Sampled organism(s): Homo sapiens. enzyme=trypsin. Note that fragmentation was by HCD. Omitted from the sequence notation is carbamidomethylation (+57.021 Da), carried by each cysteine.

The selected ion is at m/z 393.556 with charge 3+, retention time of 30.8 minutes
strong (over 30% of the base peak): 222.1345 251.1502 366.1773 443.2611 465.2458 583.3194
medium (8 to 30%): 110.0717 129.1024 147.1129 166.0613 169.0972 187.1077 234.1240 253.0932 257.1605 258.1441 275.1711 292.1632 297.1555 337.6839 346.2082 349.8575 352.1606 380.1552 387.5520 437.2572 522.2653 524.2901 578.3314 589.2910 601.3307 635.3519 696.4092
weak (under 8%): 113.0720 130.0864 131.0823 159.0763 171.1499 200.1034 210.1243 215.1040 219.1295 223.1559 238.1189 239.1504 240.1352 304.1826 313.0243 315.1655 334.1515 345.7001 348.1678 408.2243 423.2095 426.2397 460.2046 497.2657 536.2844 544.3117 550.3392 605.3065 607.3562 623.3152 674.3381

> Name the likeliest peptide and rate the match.
IHDVIGTPAQK [very high]

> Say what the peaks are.
443.2611 [y4]; 465.2458 [b4]; 366.1773 [b3]; 222.1345 [y4^2]; 583.3194 [y6-H2O]; 251.1502 [b2]; 346.2082 [y3]; 601.3307 [y6]; 297.1555 [PAQ internal]; 635.3519 [b6]; 253.0932 [HD internal]; 258.1441 [y2-NH3]; 129.1024 [y1-H2O]; 352.1606 [HDV internal]; 110.0717 [imm. H]; 275.1711 [y2]; 187.1077 [DV-CO internal]; 387.5520 [parent-H2O^3]; 257.1605 [y2-H2O]; 147.1129 [y1]; 292.1632 [y6-H2O^2]; 696.4092 [y7-H2O]; 578.3314 [b5]; 169.0972 [PA internal]; 130.0864 [y1-NH3]; 215.1040 [DV internal]; 426.2397 [y4-NH3]; 348.1678 [b3-H2O]; 223.1559 [a2]; 131.0823 [GT-CO internal]; 200.1034 [AQ internal]; 550.3392 [a5]; 607.3562 [a6]; 159.0763 [GT internal]; 544.3117 [y5]; 408.2243 [b8-H2O^2]

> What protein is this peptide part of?
MAPK/MAK/MRK overlapping kinase (MOK, Q9UQ07), residues 214 to 224.

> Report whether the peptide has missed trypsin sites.
Zero.

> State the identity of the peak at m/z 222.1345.
m/z 222.1345 corresponds to y4^2, i.e. the last 4 residues (PAQK), charge 2+.